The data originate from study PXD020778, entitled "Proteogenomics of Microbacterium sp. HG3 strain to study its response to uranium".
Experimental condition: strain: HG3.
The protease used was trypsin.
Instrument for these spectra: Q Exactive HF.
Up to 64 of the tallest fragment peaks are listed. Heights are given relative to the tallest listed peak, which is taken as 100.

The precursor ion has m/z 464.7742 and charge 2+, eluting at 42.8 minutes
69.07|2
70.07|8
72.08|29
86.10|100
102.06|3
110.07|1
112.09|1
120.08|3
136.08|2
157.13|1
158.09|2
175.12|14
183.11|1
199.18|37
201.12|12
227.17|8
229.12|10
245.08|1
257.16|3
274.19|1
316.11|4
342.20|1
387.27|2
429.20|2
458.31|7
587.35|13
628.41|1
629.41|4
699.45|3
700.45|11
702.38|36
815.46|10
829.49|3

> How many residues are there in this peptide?
Its length is 8 residues.

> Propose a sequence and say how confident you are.
ILDEAIVR (confidence 90%)

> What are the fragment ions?
mz,ion
72.08,V immonium
86.10,L/I immonium
102.06,E immonium
112.09,R-NH3 immonium
158.09,y1-NH3
175.12,y1
199.18,a2
201.12,internal LD-CO
227.17,b2
229.12,internal LD
245.08,internal DE
257.16,y2-NH3
274.19,y2
316.11,internal DEA
342.20,b3
387.27,y3
429.20,internal LDEA
458.31,y4
587.35,y5
702.38,y6
815.46,y7